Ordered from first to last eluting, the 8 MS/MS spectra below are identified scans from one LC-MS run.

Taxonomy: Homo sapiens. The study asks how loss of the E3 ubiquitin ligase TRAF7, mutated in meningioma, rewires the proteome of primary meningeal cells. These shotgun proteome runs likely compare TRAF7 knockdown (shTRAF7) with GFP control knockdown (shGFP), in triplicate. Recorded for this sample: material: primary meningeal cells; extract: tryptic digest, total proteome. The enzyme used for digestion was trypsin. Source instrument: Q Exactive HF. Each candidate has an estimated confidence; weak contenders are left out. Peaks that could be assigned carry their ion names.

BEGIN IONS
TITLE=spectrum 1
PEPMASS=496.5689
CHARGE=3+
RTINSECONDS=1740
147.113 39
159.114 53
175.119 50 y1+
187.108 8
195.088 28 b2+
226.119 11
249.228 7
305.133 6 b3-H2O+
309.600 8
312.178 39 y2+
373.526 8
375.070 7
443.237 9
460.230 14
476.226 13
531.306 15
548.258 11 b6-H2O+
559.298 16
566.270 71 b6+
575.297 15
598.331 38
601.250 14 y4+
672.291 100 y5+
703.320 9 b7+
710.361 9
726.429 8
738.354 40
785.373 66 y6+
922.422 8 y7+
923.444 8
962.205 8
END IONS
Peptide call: HGQTAAHLAC[Carbamidomethyl]EHR, very high, 99%
Calculated monoisotopic mass: 1486.6848 Da | Bond coverage: 7 of 12 | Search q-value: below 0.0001

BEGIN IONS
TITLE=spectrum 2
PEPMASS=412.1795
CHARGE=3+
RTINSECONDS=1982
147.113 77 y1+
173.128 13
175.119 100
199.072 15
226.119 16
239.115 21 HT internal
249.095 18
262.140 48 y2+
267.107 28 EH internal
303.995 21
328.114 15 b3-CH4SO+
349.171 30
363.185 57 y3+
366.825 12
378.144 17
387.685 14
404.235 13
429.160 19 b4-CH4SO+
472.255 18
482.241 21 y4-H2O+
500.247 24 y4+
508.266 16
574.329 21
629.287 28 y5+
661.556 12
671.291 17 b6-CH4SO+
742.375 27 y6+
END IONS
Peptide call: M[Oxidation]EDTLEHTDK, very high, 99%
Calculated monoisotopic mass: 1233.5183 Da | Bond coverage: 6 of 9 | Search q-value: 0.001

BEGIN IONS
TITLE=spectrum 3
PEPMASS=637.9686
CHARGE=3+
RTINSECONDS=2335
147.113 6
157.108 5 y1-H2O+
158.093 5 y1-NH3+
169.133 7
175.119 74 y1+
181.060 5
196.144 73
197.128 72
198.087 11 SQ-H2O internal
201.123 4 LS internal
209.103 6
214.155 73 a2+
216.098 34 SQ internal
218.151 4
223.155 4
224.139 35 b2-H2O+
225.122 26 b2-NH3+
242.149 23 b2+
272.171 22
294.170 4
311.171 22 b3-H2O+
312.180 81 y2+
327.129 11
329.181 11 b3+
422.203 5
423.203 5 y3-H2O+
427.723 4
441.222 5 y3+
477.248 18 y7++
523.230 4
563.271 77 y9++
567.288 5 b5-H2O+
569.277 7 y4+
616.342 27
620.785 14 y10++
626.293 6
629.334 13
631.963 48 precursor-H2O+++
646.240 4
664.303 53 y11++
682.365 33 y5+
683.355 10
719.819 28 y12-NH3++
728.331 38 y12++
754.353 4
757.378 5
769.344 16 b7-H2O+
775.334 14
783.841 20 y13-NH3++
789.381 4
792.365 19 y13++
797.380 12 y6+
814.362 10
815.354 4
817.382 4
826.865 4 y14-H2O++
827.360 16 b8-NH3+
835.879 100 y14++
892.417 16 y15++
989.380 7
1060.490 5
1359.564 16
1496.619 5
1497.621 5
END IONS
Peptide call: QLSQQSDGDRDLQEHR, very high, 99%
Calculated monoisotopic mass: 1910.8831 Da | Bond coverage: 14 of 15 | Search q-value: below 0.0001

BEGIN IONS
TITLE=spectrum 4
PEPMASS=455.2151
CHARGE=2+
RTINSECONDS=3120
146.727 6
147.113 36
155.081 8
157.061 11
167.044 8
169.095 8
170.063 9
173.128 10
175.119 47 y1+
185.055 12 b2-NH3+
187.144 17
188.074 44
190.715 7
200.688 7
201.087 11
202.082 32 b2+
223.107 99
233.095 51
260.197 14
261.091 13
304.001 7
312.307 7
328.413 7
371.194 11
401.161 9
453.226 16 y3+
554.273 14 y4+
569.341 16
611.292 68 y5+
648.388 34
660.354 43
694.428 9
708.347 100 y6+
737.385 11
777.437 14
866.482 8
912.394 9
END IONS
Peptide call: SNPGTFMR, very high, 99%
Calculated monoisotopic mass: 908.4174 Da | Bond coverage: 5 of 7 | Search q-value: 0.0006

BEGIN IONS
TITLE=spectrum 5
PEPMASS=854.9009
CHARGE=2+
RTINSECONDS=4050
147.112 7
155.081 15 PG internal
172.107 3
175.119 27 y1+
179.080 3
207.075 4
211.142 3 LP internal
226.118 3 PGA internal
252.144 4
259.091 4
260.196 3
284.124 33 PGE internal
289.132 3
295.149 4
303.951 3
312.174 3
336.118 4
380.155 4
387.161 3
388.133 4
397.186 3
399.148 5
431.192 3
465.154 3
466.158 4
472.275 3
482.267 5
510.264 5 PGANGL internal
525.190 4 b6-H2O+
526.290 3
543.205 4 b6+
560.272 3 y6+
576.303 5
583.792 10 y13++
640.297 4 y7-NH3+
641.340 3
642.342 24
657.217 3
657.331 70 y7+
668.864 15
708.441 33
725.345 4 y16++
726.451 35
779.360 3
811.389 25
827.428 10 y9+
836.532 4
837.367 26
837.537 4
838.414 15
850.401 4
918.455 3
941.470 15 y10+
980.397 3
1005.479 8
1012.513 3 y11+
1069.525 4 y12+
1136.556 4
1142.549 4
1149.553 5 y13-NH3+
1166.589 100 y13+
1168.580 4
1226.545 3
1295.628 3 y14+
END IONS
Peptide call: DGSPGEPGANGLPGAAGER, very high, 99%
Calculated monoisotopic mass: 1707.7812 Da | Bond coverage: 10 of 18 | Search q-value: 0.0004

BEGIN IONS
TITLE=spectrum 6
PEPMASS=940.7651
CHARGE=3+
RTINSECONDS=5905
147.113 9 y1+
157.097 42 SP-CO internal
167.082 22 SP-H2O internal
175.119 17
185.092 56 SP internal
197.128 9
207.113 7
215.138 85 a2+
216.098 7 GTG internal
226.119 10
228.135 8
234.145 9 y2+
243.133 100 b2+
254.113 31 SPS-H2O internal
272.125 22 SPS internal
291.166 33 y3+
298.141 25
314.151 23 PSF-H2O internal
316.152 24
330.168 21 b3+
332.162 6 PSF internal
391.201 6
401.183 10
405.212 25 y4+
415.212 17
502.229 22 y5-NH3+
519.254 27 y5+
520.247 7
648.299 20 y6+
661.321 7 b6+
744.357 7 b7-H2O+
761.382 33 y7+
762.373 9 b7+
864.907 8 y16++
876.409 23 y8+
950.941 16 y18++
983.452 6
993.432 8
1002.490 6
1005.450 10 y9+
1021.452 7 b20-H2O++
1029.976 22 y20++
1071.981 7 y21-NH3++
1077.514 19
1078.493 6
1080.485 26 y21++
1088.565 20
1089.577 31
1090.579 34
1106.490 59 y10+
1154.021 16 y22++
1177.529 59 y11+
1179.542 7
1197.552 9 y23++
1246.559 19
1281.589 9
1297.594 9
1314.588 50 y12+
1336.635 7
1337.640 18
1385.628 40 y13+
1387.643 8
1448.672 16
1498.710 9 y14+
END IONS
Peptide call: LESPSFTGTGDTEIAHATEDLENNGSK, very high, 99%
Calculated monoisotopic mass: 2819.2733 Da | Bond coverage: 22 of 26 | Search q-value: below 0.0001

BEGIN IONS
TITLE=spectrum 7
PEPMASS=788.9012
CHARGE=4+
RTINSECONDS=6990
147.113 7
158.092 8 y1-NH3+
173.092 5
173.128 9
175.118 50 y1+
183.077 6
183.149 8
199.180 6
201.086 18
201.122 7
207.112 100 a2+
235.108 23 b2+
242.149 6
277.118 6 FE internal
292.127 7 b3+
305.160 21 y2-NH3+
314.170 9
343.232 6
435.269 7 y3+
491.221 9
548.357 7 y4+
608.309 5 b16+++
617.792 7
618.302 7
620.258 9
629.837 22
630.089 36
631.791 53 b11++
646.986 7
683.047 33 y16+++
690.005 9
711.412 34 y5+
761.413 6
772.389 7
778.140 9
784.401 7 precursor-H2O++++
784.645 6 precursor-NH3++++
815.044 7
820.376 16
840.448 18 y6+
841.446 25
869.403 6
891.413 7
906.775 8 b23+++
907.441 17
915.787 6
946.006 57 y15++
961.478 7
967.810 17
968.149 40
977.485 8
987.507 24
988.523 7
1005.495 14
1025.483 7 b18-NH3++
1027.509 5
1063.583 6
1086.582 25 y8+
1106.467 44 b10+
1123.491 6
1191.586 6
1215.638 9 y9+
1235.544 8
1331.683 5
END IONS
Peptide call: SFGTEDRPTDRPIPPRDEVFEYIIFR, high, 90%
Calculated monoisotopic mass: 3151.5727 Da | Bond coverage: 12 of 25 | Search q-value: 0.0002

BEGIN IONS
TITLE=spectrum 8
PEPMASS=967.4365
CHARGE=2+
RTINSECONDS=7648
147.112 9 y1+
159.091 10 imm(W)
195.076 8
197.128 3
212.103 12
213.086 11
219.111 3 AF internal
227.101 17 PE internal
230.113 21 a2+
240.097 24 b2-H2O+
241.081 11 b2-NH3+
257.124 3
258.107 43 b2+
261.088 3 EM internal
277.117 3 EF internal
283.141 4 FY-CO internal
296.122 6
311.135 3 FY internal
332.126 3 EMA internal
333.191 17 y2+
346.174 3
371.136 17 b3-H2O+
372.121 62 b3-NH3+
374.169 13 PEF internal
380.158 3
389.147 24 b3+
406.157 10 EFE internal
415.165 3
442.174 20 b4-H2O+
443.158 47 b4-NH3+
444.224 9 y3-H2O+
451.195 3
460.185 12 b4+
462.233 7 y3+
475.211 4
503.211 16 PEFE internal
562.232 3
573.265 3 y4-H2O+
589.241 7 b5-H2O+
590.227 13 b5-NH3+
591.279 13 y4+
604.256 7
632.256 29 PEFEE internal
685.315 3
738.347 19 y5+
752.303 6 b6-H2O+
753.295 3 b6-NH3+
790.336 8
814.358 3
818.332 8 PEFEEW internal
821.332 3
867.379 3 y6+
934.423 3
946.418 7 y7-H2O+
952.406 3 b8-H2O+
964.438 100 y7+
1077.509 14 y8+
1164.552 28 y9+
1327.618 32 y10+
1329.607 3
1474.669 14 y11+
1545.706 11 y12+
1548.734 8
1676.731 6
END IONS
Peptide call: QEMAFYSLPEFEEWK, very high, 99%
Calculated monoisotopic mass: 1932.8604 Da | Bond coverage: 13 of 14 | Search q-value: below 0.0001